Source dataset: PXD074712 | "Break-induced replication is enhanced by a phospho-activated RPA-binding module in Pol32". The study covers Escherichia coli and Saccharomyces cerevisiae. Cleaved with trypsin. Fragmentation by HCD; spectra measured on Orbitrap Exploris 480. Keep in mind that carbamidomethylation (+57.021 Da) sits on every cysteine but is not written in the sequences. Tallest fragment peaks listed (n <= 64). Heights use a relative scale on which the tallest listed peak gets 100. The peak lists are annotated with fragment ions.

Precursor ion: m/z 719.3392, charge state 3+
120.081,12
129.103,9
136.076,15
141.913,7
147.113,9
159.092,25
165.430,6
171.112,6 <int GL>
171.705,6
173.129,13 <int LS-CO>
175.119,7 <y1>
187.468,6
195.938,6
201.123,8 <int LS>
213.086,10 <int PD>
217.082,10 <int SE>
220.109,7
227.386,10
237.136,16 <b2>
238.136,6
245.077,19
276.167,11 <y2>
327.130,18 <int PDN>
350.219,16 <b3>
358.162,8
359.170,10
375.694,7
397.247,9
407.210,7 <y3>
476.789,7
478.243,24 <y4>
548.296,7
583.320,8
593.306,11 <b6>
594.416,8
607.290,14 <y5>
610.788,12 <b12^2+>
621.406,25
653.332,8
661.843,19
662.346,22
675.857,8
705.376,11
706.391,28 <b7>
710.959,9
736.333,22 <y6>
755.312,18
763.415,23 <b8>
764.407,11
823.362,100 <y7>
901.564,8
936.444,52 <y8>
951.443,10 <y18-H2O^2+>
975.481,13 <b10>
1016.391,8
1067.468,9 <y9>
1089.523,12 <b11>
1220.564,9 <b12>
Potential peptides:
#1 VHLADGLGPDNMLSEEAMTR, firm
PTMs: none
Chemical formula: C89H146N26O32S2
Theoretical neutral mass: 2155.0038 Da
Precursor error: -3.7 ppm
Protein's organism: Escherichia coli
Measured neutral mass: 2154.996 Da